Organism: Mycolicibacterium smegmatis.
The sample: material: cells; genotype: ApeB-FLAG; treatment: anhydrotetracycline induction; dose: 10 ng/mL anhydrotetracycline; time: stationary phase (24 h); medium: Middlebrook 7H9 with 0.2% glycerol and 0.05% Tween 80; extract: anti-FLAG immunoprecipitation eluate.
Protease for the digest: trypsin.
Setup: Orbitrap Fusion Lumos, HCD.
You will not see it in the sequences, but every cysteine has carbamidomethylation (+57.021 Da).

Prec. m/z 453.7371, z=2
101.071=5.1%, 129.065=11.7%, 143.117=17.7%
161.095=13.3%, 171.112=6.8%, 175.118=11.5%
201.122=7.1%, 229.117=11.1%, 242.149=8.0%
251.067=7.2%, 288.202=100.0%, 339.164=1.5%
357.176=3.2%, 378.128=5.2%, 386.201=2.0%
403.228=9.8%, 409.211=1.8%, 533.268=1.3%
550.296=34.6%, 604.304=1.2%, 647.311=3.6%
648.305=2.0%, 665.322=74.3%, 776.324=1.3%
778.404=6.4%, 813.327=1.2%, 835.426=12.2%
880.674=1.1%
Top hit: AGLDFDIR (confidence 99%)
PTMs: none
Chemical formula: C40H63N11O13
Calculated monoisotopic mass: 905.4607 Da
From protein: Lipoprotein (MSMEG_3058, A0QWT6)
Residues: 69-76
Taxon: Mycolicibacterium smegmatis
Measured neutral mass: 905.460 Da
Specificity: one end was not made by the enzyme
Order taken from the database: none
Ion assignments:
175.118	y1 +R
288.202	y2 +I
403.228	y3 +D
550.296	y4 +F
665.322	y5 +D
778.404	y6 +L
835.426	y7 +G
129.065	b2 +AG
242.149	b3 +L
357.176	b4 +D
386.201	y3-17
533.268	y4-17
647.311	y5-18
409.211	y7-18(2+)
339.164	b4-18
101.071	a2
143.117	internal-GL-28
171.112	internal-GL
201.122	internal-LD-28
229.117	internal-LD
378.128	internal-DFD